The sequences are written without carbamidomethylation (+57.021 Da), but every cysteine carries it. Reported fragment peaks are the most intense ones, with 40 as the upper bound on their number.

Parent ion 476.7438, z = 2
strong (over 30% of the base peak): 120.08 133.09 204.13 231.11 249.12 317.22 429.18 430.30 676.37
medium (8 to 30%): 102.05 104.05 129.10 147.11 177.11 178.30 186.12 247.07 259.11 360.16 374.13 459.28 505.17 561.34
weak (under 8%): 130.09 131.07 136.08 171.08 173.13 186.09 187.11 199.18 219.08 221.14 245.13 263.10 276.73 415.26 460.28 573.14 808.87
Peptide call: EFDMLLGK
Estimated confidence: 0.50
Could also be: EFDMILGK 0.50
Mass alone cannot separate the I and L versions.
Observed mass: 951.473 Da
Annotation (best match): 102.05 (a1), 104.05 (Imm-M), 120.08 (Imm-F), 129.10 (y1-H2O), 130.09 (y1-NH3), 147.11 (y1), 186.12 (y2-H2O), 187.11 (y2-NH3), 204.13 (y2), 219.08 (DM-CO internal), 245.13 (ML internal), 247.07 (DM internal), 249.12 (a2), 259.11 (b2-H2O), 263.10 (FD internal), 317.22 (y3), 360.16 (DML internal), 374.13 (b3-H2O), 430.30 (y4), 505.17 (b4-H2O), 561.34 (y5), 676.37 (y6)

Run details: Sampled organism(s): Xenopus laevis. The sample: material: egg extract replicating chromatin; fraction: band 06. Proteins were subjected to digestion with trypsin. The instrument was Orbitrap Fusion Lumos.